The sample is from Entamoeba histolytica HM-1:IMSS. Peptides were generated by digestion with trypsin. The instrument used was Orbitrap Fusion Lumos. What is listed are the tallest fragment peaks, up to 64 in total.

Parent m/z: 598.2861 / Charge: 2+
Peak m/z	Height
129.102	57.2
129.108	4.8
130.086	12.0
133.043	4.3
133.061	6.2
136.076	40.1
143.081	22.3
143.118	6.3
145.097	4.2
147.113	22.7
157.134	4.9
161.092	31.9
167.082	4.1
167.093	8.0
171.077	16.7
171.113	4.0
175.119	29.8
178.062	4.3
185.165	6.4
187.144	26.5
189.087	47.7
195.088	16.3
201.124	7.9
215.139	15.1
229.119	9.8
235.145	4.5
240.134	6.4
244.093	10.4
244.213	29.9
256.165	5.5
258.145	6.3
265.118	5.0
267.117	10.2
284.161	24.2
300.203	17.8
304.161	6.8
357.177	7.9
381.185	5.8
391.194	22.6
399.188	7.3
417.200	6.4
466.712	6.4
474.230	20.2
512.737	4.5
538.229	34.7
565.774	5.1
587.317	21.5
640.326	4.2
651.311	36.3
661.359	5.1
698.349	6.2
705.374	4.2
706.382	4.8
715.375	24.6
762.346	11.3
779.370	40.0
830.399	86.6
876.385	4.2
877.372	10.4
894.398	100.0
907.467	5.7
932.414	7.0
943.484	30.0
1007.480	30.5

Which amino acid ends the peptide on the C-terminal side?
Arginine (R)

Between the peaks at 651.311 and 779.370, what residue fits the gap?
The difference is 128.059, which corresponds to glutamine (Q), residue mass 128.059.

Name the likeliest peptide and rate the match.
STIDQIM[Oxidation]SER
Chance of being right: 99%

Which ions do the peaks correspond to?
161.092 (a2); 171.077 (b2-H2O); 175.119 (y1); 187.144 (int(TI-CO)); 189.087 (b2); 201.124 (int(ID-CO)); 215.139 (int(TI)); 229.119 (int(ID)); 244.093 (int(DQ)); 284.161 (b3-H2O); 304.161 (y2); 357.177 (int(IDQ)); 381.185 (y6-H2O^2); 391.194 (y3); 399.188 (b4-H2O); 417.200 (b4); 474.230 (y4-CH4SO); 538.229 (y4); 587.317 (y5-CH4SO); 640.326 (b6-H2O); 651.311 (y5); 715.375 (y6-CH4SO); 762.346 (y6-NH3); 779.370 (y6); 830.399 (y7-CH4SO); 876.385 (y7-H2O); 877.372 (y7-NH3); 894.398 (y7); 943.484 (y8-CH4SO); 1007.480 (y8)